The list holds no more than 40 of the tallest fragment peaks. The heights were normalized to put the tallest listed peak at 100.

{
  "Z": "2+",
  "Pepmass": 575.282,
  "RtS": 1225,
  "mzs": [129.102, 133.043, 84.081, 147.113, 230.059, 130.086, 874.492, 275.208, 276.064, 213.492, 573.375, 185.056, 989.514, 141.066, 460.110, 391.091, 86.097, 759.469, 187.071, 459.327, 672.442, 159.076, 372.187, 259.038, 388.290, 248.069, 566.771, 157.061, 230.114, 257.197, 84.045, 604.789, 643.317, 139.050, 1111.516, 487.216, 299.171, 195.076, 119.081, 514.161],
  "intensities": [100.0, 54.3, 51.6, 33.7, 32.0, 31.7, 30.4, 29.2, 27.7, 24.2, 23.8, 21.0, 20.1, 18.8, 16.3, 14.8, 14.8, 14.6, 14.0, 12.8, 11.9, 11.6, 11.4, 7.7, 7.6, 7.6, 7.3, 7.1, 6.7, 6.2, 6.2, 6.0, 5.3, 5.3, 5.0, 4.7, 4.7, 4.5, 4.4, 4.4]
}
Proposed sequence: C(cam)DDSVNALKK
Probability correct: 0.99
Molecular formula: C46H80N14O18S; From protein: Sushi domain-containing protein (DPMN_061566, A0A9D4HII6); Observed mass: 1148.549 Da; Residues the ladder does not order: none
Marked peaks:
* 84.081 = Imm-K-NH3
* 86.097 = Imm-L/I
* 129.102 = y1-H2O+
* 130.086 = y1-NH3+
* 133.043 = a1+
* 147.113 = y1+
* 248.069 = a2+
* 257.197 = y2-H2O+
* 275.208 = y2+
* 276.064 = b2+
* 299.171 = internal NAL
* 372.187 = internal SVNA
* 388.290 = y3+
* 391.091 = b3+
* 459.327 = y4+
* 460.110 = b4-H2O+
* 566.771 = prec-NH3++
* 573.375 = y5+
* 672.442 = y6+
* 759.469 = y7+
* 874.492 = y8+
* 989.514 = y9+

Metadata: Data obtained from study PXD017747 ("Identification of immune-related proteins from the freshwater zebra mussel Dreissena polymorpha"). Sample organism: Dreissena polymorpha. Enzymatic digestion was performed using trypsin. Instrument = Q Exactive HF.